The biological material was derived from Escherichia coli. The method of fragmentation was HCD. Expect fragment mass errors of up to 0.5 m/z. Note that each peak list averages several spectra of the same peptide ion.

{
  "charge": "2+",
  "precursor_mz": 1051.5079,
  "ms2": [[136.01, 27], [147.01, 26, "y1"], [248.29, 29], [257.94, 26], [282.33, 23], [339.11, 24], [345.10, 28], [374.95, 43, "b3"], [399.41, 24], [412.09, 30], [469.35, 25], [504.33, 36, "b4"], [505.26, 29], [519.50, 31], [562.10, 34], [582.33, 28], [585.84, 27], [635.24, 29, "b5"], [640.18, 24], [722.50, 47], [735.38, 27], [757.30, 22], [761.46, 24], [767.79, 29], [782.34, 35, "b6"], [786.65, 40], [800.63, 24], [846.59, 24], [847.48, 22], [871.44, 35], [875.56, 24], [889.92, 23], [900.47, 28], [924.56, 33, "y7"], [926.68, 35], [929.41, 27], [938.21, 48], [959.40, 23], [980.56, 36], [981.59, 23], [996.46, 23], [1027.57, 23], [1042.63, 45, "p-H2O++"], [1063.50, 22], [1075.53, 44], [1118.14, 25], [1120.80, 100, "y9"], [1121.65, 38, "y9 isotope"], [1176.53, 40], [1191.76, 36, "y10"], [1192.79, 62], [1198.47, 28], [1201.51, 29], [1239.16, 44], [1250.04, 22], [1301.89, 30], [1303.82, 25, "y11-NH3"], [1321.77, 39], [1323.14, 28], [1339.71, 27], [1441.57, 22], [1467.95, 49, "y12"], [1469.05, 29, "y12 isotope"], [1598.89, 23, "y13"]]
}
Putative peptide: DMQEMFEAPVHLELWVK
Estimated confidence: confident
PTMs: none
Intensity explained: 27%
Bond coverage: 8 of 16
Taxon: Escherichia coli